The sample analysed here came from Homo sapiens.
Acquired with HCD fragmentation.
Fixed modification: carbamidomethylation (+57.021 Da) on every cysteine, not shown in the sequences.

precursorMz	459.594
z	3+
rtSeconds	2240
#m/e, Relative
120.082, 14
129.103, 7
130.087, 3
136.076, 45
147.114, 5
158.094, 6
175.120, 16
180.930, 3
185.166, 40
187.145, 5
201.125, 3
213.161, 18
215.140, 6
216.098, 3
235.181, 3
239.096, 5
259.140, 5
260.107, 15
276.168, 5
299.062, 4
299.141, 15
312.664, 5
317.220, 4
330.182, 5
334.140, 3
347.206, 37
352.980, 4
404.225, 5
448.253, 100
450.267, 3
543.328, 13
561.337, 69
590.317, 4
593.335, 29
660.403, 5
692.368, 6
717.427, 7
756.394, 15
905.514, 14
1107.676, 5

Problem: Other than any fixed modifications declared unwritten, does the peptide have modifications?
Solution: Nope.

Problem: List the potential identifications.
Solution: LVMQSTGVLTATR (confidence 99%)

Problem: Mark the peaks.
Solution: 158.094 [y1-NH3], 175.120 [y1], 185.166 [a2], 187.145 [internal LT-CO], 213.161 [b2], 215.140 [internal LT], 216.098 [internal QS], 259.140 [y2-NH3], 260.107 [internal MQ], 276.168 [y2], 330.182 [y3-NH3], 347.206 [y3], 448.253 [y4], 543.328 [y5-H2O], 561.337 [y5], 660.403 [y6], 717.427 [y7], 905.514 [y9]

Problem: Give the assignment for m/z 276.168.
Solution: The peak at m/z 276.168 is y2: the last 2 residues (TR), charge 1+.

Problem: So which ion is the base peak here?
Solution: m/z 448.253 corresponds to y4, i.e. the last 4 residues (TATR), charge 1+.